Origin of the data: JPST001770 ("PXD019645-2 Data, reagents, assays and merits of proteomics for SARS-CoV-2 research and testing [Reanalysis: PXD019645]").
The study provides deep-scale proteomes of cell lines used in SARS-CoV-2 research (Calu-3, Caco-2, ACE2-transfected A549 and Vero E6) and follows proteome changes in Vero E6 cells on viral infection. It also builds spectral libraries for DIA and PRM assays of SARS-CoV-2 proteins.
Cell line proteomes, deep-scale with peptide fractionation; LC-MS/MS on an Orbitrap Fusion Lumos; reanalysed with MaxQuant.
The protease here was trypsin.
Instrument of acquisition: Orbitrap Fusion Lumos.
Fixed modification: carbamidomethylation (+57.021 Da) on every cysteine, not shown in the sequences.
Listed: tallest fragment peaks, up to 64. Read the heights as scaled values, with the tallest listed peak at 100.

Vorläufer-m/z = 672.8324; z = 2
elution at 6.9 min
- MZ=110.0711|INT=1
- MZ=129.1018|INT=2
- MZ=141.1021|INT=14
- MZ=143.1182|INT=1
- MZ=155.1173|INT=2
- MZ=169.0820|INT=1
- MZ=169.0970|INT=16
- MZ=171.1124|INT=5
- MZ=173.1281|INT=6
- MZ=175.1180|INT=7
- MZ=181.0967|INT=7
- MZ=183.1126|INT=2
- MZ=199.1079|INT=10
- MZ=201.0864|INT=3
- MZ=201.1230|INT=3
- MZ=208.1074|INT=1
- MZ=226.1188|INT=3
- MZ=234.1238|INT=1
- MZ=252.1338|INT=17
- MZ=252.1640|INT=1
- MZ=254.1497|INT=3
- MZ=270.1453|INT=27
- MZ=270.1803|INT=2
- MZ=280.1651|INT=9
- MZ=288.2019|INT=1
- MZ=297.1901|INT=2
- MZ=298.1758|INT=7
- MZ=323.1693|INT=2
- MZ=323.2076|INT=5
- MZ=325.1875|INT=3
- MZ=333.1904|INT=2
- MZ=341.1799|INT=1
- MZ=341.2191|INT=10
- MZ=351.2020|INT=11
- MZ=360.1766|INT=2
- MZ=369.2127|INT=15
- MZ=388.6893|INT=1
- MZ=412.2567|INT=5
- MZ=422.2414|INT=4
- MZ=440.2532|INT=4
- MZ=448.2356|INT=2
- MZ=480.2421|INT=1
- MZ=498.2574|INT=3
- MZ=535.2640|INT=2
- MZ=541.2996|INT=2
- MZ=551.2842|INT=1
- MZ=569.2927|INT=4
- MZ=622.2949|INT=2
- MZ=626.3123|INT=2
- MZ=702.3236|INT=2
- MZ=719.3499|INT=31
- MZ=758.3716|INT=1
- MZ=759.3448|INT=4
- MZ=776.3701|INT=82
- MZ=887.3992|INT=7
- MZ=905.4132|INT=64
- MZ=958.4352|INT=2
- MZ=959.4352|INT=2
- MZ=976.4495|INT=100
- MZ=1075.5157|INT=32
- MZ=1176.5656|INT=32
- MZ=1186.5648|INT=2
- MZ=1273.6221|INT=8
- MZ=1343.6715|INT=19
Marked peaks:
mz,ion
175.1180,y1+
288.2019,y2+
448.2356,y3+
535.2640,y4+
622.2949,y5+
719.3499,y6+
360.1766,y6++
776.3701,y7+
388.6893,y7++
905.4132,y8+
976.4495,y9+
1075.5157,y10+
1176.5656,y11+
1273.6221,y12+
169.0970,b2+
270.1453,b3+
369.2127,b4+
440.2532,b5+
569.2927,b6+
626.3123,b7+
702.3236,y6-NH3+
759.3448,y7-NH3+
887.3992,y8-H2O+
958.4352,y9-H2O+
252.1338,b3-H2O+
351.2020,b4-H2O+
422.2414,b5-H2O+
551.2842,b6-H2O+
141.1021,a2+
341.2191,a4+
412.2567,a5+
541.2996,a6+
143.1182,int(VA-CO)
171.1124,int(VA)
173.1281,int(TV-CO)
181.0967,int(PT-H2O)
183.1126,int(TV-H2O)
199.1079,int(PT)
201.0864,int(AE)
201.1230,int(TV)
280.1651,int(PTV-H2O)
298.1758,int(PTV)
498.2574,int(PTVAE)
959.4352,y9-H2O+ M+1
Candidate: APTVAEGPSSCLR, very strong
PTMs: only the fixed ones
Calculated monoisotopic mass: 1343.6503 Da
Matched intensity: 91%
Bond coverage: 12 of 12
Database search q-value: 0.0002
Residues whose order the peaks leave open: none